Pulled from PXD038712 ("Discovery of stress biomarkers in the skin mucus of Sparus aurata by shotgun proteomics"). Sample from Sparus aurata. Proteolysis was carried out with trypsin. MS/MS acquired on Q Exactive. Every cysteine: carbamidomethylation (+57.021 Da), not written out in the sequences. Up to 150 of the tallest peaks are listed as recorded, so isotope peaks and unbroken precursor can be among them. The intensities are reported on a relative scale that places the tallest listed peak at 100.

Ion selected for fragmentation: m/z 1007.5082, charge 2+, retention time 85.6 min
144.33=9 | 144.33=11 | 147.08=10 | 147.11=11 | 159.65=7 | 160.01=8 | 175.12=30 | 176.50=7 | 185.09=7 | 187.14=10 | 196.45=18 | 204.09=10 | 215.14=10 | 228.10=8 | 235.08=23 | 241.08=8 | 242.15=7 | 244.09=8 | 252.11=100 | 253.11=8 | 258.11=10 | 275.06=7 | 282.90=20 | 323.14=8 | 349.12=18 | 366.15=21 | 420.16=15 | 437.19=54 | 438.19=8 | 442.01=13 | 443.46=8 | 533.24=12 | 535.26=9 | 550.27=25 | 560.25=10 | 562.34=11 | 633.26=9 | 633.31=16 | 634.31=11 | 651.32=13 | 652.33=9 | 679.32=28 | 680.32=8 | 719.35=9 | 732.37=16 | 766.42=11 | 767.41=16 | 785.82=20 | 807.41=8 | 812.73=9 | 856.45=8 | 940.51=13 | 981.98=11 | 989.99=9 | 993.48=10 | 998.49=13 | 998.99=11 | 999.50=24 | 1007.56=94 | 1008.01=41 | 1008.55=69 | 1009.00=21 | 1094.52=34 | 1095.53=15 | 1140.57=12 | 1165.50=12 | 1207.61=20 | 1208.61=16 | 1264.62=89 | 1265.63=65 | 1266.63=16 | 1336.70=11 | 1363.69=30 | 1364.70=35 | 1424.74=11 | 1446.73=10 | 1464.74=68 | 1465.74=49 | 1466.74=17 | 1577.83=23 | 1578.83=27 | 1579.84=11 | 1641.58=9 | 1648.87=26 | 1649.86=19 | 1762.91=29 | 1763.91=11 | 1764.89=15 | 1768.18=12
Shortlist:
  NHNALTVGITNTVGSSICR, almost certain, 99%
Mods: only the fixed ones
Explained intensity: 64%
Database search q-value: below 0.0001
Protein match: glutamine--fructose-6-phosphate transaminase (isomerizing) (GFPT2, A0A671WGV0)
Location: 453-471
Species: Sparus aurata
Order taken from the database: N1-H2, N11-V13, G14-S15, S16-C18
Peak assignments: y1 at 175.12, LT-CO internal at 187.14, LT internal at 215.14, b2-NH3 at 235.08, b2 at 252.11, b2 isotope at 253.11, HNA internal at 323.14, b3-NH3 at 349.12, b3 at 366.15, b4-NH3 at 420.16, b4 at 437.19, b4 isotope at 438.19, b5-NH3 at 533.24, y4 at 535.26, b5 at 550.27, b6-H2O at 633.31, b6-H2O isotope at 634.31, b6 at 651.32, y6 at 679.32, y6 isotope at 680.32, b7-H2O at 732.37, b8 at 807.41, y9 at 993.48, precursor-H2O++ at 998.49, precursor-H2O++ isotope at 998.99, precursor-H2O++ 2nd isotope at 999.50, y10 at 1094.52, y10 isotope at 1095.53, y11 at 1207.61, y11 isotope at 1208.61, y12 at 1264.62, y12 isotope at 1265.63, y12 2nd isotope at 1266.63, y13 at 1363.69, y13 isotope at 1364.70, y14-H2O at 1446.73, y14 at 1464.74, y14 isotope at 1465.74, y14 2nd isotope at 1466.74, y15 at 1577.83, y15 isotope at 1578.83, y15 2nd isotope at 1579.84, y16 at 1648.87, y16 isotope at 1649.86, y17 at 1762.91, y17 isotope at 1763.91